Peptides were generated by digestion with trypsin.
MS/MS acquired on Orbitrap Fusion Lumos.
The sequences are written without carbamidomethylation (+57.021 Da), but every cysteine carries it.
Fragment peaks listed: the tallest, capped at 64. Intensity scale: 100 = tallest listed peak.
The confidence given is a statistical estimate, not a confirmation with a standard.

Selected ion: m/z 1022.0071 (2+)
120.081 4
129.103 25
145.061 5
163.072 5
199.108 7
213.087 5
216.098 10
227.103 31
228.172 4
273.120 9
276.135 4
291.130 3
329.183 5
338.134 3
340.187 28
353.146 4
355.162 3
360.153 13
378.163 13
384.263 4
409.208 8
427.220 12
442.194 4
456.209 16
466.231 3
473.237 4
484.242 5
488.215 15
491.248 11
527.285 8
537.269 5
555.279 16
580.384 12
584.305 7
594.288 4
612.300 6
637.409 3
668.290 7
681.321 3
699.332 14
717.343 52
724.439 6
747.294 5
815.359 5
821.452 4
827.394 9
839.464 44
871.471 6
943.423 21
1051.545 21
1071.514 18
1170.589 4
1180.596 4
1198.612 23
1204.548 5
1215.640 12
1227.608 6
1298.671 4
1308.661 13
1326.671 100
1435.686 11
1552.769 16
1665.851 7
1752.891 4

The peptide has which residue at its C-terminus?
Serine, symbol S.

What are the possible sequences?
VGVKPVGSDPDFQPELSGAGS (confidence 0.99)

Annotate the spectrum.
1326.67 (b13); 717.34 (y8); 839.46 (b9); 227.10 (PE internal); 340.19 (PEL internal); 129.10 (a2); 1198.61 (b12); 1051.55 (b11); 555.28 (PELSGA internal); 1552.77 (b15); 456.21 (PVGSD internal); 488.22 (PDFQ internal); 699.33 (y8-H2O); 360.15 (y5-H2O); 378.16 (y5); 1308.66 (b13-H2O); 427.22 (PELS internal); 580.38 (b6); 491.25 (y6); 216.10 (y3-H2O); 273.12 (y4-H2O); 827.39 (y9-H2O); 1665.85 (b16); 199.11 (PE-CO internal); 724.44 (b8); 484.24 (PELSG internal); 145.06 (y2-H2O); 213.09 (DP internal); 1204.55 (y12); 329.18 (LSGA internal); 163.07 (y2); 120.08 (imm. F); 384.26 (b4); 1180.60 (b12-H2O); 473.24 (y6-H2O); 276.14 (FQ internal); 821.45 (b9-H2O); 1752.89 (b17); 228.17 (a3); 1298.67 (a13); 637.41 (b7); 291.13 (y4); 355.16 (QPE internal)

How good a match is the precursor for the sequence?
The expected m/z is 1022.0051, making the error +2.0 ppm.

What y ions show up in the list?
y2, y4, y5, y6, y8 and y12.

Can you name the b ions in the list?
b4, b6, b7, b8, b9, b11, b12, b13, b15, b16 and b17.